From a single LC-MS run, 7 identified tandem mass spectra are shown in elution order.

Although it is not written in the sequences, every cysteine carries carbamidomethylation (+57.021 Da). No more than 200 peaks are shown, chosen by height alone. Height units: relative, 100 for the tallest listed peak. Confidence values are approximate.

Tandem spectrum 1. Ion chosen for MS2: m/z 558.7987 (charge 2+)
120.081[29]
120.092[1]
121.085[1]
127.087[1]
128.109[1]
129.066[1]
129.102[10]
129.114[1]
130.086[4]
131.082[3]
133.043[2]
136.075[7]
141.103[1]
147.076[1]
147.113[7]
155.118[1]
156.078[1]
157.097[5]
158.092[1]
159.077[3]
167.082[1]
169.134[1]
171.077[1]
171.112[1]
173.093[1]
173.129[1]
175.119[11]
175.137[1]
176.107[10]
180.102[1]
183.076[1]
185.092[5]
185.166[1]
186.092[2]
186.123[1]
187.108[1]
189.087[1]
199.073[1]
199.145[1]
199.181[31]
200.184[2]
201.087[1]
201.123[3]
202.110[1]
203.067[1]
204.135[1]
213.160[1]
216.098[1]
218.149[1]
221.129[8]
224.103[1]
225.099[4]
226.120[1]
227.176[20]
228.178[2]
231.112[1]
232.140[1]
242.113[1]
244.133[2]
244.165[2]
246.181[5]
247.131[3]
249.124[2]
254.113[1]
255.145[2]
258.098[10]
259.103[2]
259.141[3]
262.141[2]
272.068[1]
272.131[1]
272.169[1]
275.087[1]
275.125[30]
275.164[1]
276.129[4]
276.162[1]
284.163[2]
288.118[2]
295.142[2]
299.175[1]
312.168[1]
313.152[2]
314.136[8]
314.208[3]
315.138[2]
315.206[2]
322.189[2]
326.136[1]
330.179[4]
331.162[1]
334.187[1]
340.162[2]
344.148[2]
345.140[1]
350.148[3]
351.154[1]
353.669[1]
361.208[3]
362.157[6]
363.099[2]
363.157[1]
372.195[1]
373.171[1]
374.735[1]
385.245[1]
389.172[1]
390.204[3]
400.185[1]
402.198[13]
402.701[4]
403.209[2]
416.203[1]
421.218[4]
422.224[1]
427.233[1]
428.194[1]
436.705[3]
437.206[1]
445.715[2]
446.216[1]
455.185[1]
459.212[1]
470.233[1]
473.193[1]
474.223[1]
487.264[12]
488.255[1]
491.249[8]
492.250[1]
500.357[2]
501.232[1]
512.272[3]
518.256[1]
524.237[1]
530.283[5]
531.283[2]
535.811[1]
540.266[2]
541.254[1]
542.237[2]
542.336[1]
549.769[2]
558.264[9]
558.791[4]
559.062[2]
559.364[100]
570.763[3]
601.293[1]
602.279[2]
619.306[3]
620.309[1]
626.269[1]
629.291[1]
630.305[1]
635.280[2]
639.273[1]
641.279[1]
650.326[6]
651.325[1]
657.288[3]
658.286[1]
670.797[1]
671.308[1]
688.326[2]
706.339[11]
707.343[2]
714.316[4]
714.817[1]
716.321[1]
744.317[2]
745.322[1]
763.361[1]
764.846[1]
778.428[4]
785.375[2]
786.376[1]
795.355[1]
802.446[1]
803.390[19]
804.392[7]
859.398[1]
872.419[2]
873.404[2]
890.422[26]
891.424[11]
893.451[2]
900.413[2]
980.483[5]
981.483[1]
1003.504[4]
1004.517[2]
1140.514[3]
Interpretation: ILSPSQTQDK
Confidence: confident
PTMs: none | Error: +0.5 ppm | Intensity explained: 32% | Bonds covered: 8 of 9 | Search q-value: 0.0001 | Order not fixed by the main ion series: T7-Q8
Marked peaks: 147.113 y1 +K; 262.141 y2 +D; 491.249 y4 +TQ; 619.306 y5 +Q; 706.339 y6 +S; 353.669 y6(2+); 803.390 y7 +P; 402.198 y7(2+); 890.422 y8 +S; 445.715 y8(2+); 1003.504 y9 +L; 227.176 b2 +IL; 314.208 b3 +S; 129.102 y1-18; 130.086 y1-17; 373.171 y3-17; 474.223 y4-17; 601.293 y5-18; 602.279 y5-17; 688.326 y6-18; 785.375 y7-18; 872.419 y8-18; 873.404 y8-17; 436.705 y8-18(2+); 199.181 a2; 295.142 int(PSQ-18); 313.152 int(PSQ); 345.140 int(TQD); 400.185 int(SPSQ); 657.288 int(PSQTQD); 200.184 a2 iso1; 228.178 b2 iso1; 402.701 y7(2+) iso1; 437.206 y8-18(2+) iso1; 446.216 y8(2+) iso1; 492.250 y4 iso1; 620.309 y5 iso1; 658.286 int(PSQTQD) iso1; 707.343 y6 iso1; 786.376 y7-18 iso1; 804.392 y7 iso1; 891.424 y8 iso1

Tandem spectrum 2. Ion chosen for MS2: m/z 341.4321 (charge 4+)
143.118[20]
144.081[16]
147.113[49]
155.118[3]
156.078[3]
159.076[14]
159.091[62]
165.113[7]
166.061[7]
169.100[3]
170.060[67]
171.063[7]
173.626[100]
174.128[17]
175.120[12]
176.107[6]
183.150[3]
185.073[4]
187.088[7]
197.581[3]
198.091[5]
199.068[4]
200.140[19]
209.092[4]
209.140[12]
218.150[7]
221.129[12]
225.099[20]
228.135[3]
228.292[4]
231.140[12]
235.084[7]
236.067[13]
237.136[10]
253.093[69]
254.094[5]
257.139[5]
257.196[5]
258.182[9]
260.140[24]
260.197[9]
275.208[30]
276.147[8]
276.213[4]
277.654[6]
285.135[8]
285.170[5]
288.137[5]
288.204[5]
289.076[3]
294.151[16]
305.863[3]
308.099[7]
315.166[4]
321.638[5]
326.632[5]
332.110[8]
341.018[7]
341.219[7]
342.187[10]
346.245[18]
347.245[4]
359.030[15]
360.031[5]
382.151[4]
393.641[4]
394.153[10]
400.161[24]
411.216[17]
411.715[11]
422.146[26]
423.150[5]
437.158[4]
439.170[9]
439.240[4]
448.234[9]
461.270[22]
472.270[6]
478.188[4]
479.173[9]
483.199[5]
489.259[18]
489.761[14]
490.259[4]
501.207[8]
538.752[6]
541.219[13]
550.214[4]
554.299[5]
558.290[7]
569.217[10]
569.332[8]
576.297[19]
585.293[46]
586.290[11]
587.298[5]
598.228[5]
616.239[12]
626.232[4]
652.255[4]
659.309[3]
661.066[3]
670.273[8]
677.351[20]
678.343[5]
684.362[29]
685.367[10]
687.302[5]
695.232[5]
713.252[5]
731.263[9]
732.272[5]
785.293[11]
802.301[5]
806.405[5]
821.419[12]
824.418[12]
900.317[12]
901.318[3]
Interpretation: SAGGIGVHVHCIR
Confidence: fairly confident
PTMs: only the fixed ones | Error: +0.5 ppm | Intensity explained: 15% | Bonds covered: 8 of 12 | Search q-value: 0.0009 | Order not fixed by the main ion series: S1-A2, G3-I5, G6-V7
Marked peaks: 175.120 y1 +R; 288.204 y2 +I; 448.234 y3 +C; 585.293 y4 +H; 684.362 y5 +V; 821.419 y6 +H; 411.216 y6(2+); 489.259 y8(2+) +GV; 159.076 b2 +SA; 198.091 b3-18; 411.715 y6(2+) iso1; 489.761 y8(2+) iso1; 490.259 y8(2+) iso2; 685.367 y5 iso1
Likely interfering peptide: TWDHFTDDAKK (4+, m/z 341.66): 147.113 y1; 275.208 y2; 288.137 b2; 346.245 y3; 461.270 y4; 576.297 y5; 677.351 y6; 824.418 y7

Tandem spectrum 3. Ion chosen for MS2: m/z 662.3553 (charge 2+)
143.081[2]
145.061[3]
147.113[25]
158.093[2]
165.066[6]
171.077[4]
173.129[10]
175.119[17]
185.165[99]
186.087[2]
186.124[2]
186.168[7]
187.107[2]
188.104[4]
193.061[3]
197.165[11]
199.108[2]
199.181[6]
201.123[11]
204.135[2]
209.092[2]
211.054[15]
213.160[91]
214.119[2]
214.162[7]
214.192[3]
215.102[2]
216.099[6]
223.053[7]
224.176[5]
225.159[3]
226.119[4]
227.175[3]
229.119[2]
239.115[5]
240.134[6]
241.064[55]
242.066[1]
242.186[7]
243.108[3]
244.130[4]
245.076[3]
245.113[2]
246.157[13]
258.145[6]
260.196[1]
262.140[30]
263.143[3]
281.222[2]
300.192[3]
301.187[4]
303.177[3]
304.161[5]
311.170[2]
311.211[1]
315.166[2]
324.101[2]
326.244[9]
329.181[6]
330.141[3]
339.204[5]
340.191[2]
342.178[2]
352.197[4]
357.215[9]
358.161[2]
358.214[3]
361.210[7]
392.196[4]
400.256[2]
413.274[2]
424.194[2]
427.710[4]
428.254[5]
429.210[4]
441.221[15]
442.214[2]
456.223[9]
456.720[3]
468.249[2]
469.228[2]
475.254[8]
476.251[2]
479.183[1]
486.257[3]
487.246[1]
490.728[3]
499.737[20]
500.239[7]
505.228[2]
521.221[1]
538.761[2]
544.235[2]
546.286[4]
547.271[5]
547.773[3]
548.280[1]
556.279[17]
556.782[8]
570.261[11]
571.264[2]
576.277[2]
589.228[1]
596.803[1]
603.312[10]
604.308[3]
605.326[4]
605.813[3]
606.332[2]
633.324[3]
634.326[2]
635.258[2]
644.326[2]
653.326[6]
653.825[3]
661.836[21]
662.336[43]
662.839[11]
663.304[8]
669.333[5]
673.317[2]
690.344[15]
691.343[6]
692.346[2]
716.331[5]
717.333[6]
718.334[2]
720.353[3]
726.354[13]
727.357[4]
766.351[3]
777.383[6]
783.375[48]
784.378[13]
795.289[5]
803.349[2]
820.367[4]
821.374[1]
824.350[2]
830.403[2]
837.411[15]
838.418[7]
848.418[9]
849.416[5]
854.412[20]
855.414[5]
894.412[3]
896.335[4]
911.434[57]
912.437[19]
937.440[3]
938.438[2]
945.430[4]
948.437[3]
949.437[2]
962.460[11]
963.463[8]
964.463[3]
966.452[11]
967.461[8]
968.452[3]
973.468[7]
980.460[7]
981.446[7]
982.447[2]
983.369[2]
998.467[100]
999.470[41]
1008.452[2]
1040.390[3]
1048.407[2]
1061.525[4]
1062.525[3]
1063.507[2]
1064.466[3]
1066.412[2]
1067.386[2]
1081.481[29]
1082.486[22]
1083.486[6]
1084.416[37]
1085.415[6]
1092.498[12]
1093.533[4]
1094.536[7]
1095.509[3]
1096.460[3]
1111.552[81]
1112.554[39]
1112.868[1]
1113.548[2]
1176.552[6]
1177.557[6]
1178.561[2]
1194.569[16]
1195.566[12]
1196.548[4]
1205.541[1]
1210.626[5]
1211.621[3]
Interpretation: IVLSGAGGVEHER
Confidence: confident
PTMs: none | Error: +1.3 ppm | Intensity explained: 52% | Bonds covered: 12 of 12 | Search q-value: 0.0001 | Order not fixed by the main ion series: none
Marked peaks: 175.119 y1 +R; 304.161 y2 +E; 441.221 y3 +H; 570.261 y4 +E; 669.333 y5 +V; 726.354 y6 +G; 783.375 y7 +G; 854.412 y8 +A; 427.710 y8(2+); 911.434 y9 +G; 456.223 y9(2+); 998.467 y10 +S; 499.737 y10(2+); 1111.552 y11 +L; 556.279 y11(2+); 1210.626 y12 +V; 605.813 y12(2+); 213.160 b2 +IV; 326.244 b3 +L; 413.274 b4 +S; 158.093 y1-17; 424.194 y3-17; 766.351 y7-17; 894.412 y9-17; 980.460 y10-18; 981.446 y10-17; 490.728 y10-18(2+); 1093.533 y11-18; 547.271 y11-18(2+); 596.803 y12-18(2+); 185.165 a2; 145.061 int(SG); 173.129 int(LS-28); 186.087 int(GAG); 201.123 int(LS); 214.119 int(GGV); 216.099 int(SGA); 229.119 int(VE); 240.134 int(LSG-18); 243.108 int(GAGG); 258.145 int(LSG); 300.192 int(VLS); 329.181 int(LSGA); 186.168 a2 iso1; 214.162 b2 iso1; 456.720 y9(2+) iso1; 500.239 y10(2+) iso1; 547.773 y11-18(2+) iso1; 556.782 y11(2+) iso1; 571.264 y4 iso1; 727.357 y6 iso1; 784.378 y7 iso1; 855.414 y8 iso1; 912.437 y9 iso1; 982.447 y10-17 iso1; 999.470 y10 iso1; 1112.554 y11 iso1; 1113.548 y11 iso2; 1211.621 y12 iso1
Likely interfering peptide: KLDEFSGANVDK (2+, m/z 661.83): 147.113 y1; 242.186 b2; 262.140 y2; 357.215 b3; 361.210 y3; 475.254 y4; 486.257 b4; 546.286 y5; 603.312 y6; 633.324 b5; 690.344 y7; 720.353 b6; 777.383 b7; 837.411 y8; 848.418 b8; 962.460 b9; 966.452 y9; 1061.525 b10; 1081.481 y10; 1176.552 b11; 1194.569 y11

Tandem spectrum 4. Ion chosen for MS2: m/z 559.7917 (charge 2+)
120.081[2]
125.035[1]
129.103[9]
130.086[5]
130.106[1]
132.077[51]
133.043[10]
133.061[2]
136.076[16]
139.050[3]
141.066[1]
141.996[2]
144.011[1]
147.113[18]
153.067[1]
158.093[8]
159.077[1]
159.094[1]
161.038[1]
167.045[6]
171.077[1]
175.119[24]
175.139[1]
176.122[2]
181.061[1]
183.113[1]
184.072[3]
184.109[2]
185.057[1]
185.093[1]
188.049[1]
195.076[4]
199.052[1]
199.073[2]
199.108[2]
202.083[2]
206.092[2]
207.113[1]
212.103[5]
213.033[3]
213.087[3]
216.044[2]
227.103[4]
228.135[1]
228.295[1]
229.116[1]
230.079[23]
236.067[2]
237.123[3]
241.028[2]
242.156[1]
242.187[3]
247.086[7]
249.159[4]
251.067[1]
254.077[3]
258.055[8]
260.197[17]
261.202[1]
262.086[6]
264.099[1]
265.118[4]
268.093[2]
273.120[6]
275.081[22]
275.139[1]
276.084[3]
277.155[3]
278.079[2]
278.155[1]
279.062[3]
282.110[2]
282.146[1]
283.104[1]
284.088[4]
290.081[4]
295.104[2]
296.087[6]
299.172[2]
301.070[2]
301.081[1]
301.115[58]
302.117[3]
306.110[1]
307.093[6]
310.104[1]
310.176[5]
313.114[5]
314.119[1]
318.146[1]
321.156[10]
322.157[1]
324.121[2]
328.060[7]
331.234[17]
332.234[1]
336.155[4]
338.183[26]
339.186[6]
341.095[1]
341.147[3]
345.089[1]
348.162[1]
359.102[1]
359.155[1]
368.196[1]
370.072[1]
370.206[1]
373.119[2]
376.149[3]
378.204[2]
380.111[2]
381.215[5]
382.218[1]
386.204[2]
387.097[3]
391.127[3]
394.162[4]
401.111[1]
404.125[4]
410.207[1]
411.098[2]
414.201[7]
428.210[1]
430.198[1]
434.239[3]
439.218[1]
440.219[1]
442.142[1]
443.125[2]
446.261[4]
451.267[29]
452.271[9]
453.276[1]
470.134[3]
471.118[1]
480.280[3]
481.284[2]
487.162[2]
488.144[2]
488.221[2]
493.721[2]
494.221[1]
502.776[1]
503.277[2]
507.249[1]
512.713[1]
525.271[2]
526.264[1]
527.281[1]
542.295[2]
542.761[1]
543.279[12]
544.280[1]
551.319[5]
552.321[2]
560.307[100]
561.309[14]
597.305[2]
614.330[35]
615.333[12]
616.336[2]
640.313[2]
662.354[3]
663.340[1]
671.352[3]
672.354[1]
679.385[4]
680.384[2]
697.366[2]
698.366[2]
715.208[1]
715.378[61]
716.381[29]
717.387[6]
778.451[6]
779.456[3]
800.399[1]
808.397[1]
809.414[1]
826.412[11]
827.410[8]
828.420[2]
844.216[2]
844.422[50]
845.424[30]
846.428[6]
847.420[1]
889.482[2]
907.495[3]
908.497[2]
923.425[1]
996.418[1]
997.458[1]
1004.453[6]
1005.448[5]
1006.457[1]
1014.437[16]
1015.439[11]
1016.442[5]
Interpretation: NPEVQAVAYK
Confidence: fairly confident
PTMs: none | Error: -7.1 ppm | Intensity explained: 10% | Bonds covered: 9 of 9 | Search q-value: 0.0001 | Order not fixed by the main ion series: none
Marked peaks: 147.113 y1 +K; 310.176 y2 +Y; 381.215 y3 +A; 480.280 y4 +V; 551.319 y5 +A; 679.385 y6 +Q; 778.451 y7 +V; 907.495 y8 +E; 502.776 y9(2+) +P; 212.103 b2 +NP; 341.147 b3 +E; 440.219 b4 +V; 809.414 b8; 129.103 y1-18; 130.086 y1-17; 662.354 y6-17; 889.482 y8-18; 195.076 b2-17; 324.121 b3-17; 184.109 a2; 136.076 Y immonium; 130.106 y1-18 iso1; 382.218 y3 iso1; 481.284 y4 iso1; 552.321 y5 iso1; 680.384 y6 iso1; 779.456 y7 iso1; 908.497 y8 iso1
Likely interfering peptide: NCETYIYR (2+, m/z 559.75): 175.119 y1; 275.081 b2; 338.183 y2; 404.125 b3; 451.267 y3; 614.330 y4; 715.378 y5; 844.422 y6; 1004.453 y7

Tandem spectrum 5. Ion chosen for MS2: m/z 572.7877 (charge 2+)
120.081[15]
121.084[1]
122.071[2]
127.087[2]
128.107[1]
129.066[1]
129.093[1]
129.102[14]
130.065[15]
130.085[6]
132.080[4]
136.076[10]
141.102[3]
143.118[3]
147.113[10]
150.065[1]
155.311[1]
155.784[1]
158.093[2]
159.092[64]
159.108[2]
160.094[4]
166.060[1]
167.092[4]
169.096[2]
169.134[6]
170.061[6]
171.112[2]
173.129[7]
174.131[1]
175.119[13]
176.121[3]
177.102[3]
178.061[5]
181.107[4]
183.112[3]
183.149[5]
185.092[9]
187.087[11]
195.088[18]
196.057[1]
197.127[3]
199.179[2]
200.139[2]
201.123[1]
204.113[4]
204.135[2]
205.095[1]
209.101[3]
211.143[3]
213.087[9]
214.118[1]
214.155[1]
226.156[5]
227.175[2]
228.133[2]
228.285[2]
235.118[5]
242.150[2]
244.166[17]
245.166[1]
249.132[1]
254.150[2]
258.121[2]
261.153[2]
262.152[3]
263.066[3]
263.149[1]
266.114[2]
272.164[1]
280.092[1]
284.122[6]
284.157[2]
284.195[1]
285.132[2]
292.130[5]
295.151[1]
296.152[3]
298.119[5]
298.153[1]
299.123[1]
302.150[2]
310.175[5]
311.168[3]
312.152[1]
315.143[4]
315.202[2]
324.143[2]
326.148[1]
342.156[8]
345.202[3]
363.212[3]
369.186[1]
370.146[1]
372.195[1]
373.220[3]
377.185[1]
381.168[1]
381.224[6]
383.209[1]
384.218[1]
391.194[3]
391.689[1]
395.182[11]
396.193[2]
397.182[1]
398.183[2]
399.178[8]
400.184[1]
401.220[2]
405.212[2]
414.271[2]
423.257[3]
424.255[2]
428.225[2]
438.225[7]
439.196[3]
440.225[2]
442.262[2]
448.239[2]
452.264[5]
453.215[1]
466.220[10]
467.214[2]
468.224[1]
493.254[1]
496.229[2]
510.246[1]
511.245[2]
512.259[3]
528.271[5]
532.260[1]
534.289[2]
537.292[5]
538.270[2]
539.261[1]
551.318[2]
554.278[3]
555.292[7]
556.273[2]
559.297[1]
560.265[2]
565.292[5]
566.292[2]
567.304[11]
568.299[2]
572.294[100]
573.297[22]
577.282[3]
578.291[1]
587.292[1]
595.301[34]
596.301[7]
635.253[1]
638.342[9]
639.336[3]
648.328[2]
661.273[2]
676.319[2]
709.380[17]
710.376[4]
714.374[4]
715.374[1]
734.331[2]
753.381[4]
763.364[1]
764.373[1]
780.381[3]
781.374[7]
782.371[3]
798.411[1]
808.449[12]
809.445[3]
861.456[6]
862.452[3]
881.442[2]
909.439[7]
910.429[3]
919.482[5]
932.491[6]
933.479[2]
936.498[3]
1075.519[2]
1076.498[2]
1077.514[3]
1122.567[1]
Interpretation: DPAFYQLYK
Confidence: fairly confident
PTMs: none | Error: +0.7 ppm | Intensity explained: 13% | Bonds covered: 7 of 8 | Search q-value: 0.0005 | Order not fixed by the main ion series: D1-P2
Marked peaks: 147.113 y1 +K; 310.175 y2 +Y; 423.257 y3 +L; 551.318 y4 +Q; 714.374 y5 +Y; 861.456 y6 +F; 932.491 y7 +A; 213.087 b2 +DP; 284.122 b3 +A; 129.102 y1-18; 130.085 y1-17; 534.289 y4-17; 266.114 b3-18; 185.092 a2; 120.081 F immonium; 136.076 Y immonium; 121.084 F immonium iso1; 715.374 y5 iso1; 862.452 y6 iso1
Likely interfering peptide: GHFGPVWQVAWAHPK (3+, m/z 572.96): 195.088 b2; 244.166 y2; 342.156 b3; 381.224 y3; 399.178 b4; 452.264 y4; 496.229 b5; 595.301 b6; 638.342 y5; 709.380 y6; 781.374 b7; 808.449 y7; 909.439 b8; 936.498 y8

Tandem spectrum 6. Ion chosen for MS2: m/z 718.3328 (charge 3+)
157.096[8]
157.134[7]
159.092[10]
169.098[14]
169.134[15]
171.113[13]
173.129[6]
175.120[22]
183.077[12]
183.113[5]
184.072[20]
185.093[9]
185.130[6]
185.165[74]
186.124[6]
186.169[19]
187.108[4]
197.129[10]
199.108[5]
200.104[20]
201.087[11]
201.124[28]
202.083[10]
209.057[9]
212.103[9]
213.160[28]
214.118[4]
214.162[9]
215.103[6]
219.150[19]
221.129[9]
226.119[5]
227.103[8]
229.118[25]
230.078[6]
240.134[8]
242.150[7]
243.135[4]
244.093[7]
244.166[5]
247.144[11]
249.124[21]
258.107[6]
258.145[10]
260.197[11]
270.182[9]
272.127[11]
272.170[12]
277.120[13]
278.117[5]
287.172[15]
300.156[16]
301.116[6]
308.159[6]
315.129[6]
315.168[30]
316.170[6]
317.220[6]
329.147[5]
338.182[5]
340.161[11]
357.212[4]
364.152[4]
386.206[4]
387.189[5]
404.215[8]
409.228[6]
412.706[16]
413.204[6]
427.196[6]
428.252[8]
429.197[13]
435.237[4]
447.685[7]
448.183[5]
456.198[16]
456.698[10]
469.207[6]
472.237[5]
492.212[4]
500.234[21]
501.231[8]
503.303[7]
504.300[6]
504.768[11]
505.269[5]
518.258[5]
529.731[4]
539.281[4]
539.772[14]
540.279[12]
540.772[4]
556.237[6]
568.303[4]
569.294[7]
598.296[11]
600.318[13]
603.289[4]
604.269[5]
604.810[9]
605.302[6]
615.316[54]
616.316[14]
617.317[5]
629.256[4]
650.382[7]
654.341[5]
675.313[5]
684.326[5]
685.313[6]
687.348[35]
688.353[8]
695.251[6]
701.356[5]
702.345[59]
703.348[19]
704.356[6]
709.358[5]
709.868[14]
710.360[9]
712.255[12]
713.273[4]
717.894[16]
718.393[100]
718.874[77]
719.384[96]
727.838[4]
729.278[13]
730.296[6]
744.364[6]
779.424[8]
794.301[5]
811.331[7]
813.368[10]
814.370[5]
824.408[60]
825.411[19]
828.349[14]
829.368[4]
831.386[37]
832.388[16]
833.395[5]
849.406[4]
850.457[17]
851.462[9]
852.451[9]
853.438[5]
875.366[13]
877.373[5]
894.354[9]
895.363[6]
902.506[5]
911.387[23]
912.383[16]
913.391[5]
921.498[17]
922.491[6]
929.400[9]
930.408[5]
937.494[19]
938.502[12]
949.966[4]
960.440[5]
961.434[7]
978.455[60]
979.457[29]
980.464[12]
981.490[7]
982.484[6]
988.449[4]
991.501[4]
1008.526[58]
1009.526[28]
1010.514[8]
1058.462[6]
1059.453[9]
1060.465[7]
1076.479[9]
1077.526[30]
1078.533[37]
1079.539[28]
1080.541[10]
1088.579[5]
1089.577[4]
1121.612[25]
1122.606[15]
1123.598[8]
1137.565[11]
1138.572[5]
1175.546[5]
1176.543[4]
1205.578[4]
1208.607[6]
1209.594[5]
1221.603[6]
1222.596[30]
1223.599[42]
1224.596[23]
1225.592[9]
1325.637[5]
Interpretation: AQDNADNVTFVFESPNQEK
Confidence: confident
PTMs: none | Error: +2.6 ppm | Intensity explained: 29% | Bonds covered: 12 of 18 | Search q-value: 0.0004 | Order not fixed by the main ion series: A1-Q2, N4-N7, Q17-K19
Marked peaks: 404.215 y3 +QEK; 518.258 y4 +N; 615.316 y5 +P; 308.159 y5(2+); 702.345 y6 +S; 831.386 y7 +E; 978.455 y8 +F; 1077.526 y9 +V; 1325.637 y11 +TF; 200.104 b2 +AQ; 315.129 b3 +D; 729.278 b7; 828.349 b8 +V; 929.400 b9 +T; 1175.546 b11 +FV; 258.145 y2-18; 386.206 y3-18; 387.189 y3-17; 501.231 y4-17; 684.326 y6-18; 685.313 y6-17; 813.368 y7-18; 960.440 y8-18; 961.434 y8-17; 183.077 b2-17; 712.255 b7-17; 811.331 b8-17; 911.387 b9-18; 1058.462 b10-18; 301.116 int(DNA); 315.168 int(NVT); 329.147 int(DNV); 340.161 int(PNQ); 364.152 int(FES); 427.196 int(SPNQ); 469.207 int(PNQE); 316.170 int(NVT) iso1; 616.316 y5 iso1; 617.317 y5 iso2; 703.348 y6 iso1; 704.356 y6 iso2; 814.370 y7-18 iso1; 832.388 y7 iso1; 833.395 y7 iso2; 912.383 b9-18 iso1; 913.391 b9-18 iso2; 930.408 b9 iso1; 979.457 y8 iso1; 980.464 y8 iso2; 1078.533 y9 iso1; 1079.539 y9 iso2; 1080.541 y9 iso3; 1176.543 b11 iso1

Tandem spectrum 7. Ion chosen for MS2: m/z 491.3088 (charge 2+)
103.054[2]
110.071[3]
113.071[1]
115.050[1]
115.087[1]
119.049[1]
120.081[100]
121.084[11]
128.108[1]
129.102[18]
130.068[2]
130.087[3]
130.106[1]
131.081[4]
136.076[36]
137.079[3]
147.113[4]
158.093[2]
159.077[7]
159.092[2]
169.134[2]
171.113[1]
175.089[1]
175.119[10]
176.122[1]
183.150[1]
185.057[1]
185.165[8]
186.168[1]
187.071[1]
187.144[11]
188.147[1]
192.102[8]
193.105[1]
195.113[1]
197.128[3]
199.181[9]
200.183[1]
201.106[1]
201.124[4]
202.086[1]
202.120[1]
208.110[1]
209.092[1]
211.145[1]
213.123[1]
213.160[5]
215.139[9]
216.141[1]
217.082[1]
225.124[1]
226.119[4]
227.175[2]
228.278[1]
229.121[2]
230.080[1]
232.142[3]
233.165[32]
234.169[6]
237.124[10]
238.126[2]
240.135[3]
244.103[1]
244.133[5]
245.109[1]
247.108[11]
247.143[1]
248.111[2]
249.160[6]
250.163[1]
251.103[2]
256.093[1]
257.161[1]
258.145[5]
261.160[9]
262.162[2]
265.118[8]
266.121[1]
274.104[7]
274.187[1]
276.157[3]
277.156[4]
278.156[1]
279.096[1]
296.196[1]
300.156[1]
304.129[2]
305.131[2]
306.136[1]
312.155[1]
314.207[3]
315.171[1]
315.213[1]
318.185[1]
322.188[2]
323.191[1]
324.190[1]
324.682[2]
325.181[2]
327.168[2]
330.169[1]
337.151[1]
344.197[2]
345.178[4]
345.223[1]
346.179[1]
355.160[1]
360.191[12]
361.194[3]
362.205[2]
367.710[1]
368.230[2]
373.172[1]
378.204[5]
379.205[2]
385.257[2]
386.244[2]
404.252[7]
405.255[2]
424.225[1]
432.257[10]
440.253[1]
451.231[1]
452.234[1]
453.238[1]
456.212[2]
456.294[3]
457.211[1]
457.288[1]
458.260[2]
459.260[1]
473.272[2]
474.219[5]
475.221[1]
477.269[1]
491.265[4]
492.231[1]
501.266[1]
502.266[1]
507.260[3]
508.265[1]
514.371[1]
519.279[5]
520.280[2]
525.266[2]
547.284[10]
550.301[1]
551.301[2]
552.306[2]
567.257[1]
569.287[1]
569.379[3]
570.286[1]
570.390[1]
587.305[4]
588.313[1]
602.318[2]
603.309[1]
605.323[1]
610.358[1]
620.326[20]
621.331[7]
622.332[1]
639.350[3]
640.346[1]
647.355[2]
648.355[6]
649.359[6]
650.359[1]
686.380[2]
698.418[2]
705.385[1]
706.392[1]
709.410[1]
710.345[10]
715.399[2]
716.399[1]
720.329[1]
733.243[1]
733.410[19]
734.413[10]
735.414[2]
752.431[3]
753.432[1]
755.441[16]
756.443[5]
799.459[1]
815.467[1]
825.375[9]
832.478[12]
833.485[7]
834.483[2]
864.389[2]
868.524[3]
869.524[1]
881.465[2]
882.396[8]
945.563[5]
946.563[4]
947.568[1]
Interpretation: LLGELAPLR
Confidence: fairly confident
PTMs: none | Error: +1.2 ppm | Intensity explained: 8% | Bonds covered: 7 of 8 | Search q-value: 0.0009 | Order not fixed by the main ion series: P7-L8
Marked peaks: 175.119 y1 +R; 385.257 y3 +PL; 456.294 y4 +A; 569.379 y5 +L; 698.418 y6 +E; 755.441 y7 +G; 868.524 y8 +L; 227.175 b2 +LL; 158.093 y1-17; 368.230 y3-17; 199.181 a2; 176.122 y1 iso1; 200.183 a2 iso1; 756.443 y7 iso1; 869.524 y8 iso1
Likely interfering peptide: FLYTLVITDKEK (3+, m/z 490.61): 147.113 y1; 261.160 b2; 276.157 y2; 404.252 y3; 424.225 b3; 519.279 y4; 620.326 y5; 733.410 y6; 832.478 y7; 945.563 y8

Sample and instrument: Material from Bombyx mori was analysed. Recorded for this sample: material: whole animal; time: egg, freshly laid (white); stage: egg. Digestion: trypsin. Fragmentation by HCD; spectra measured on Orbitrap Exploris 480.